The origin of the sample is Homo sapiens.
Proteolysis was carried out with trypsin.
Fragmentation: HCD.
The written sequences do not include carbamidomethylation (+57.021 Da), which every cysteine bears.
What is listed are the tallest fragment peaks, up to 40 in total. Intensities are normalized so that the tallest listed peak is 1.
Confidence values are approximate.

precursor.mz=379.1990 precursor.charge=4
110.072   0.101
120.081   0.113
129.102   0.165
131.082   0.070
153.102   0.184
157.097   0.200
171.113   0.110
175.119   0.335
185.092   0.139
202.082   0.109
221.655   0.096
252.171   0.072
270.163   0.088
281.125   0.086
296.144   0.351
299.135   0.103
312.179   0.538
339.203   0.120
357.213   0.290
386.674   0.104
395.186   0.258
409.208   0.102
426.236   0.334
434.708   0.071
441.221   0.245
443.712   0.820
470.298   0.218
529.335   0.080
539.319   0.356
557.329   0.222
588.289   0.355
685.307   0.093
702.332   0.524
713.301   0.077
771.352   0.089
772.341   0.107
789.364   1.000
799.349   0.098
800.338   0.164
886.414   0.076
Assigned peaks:
y1+ +R	175.119
y2+ +H	312.179
y3+ +E	441.221
y4+ +F	588.289
y5+ +N	702.332
y6+ +S	789.364
y6++	395.186
y7+ +P	886.414
y7++	443.712
y7+++	296.144
y5-NH3+	685.307
y6-H2O+	771.352
y6-NH3+	772.341
y6-NH3++	386.674
y7-H2O++	434.708
int(PS-CO)	157.097
int(PS)	185.092
int(SN)	202.082
int(PSN-H2O)	281.125
int(PSN)	299.135
Imm-H	110.072
Imm-F	120.081
Peptide matches:
1. KIEISGPSNFEHR: 0.99
Molecular formula: C66H104N20O21
Theoretical neutral mass: 1512.7685 Da
Mass error: -1.1 ppm
Share of listed intensity explained: 67%
Protein's organism: Homo sapiens
Precursor neutral mass: 1512.767 Da
Order not fixed by the main ion series: K1-G6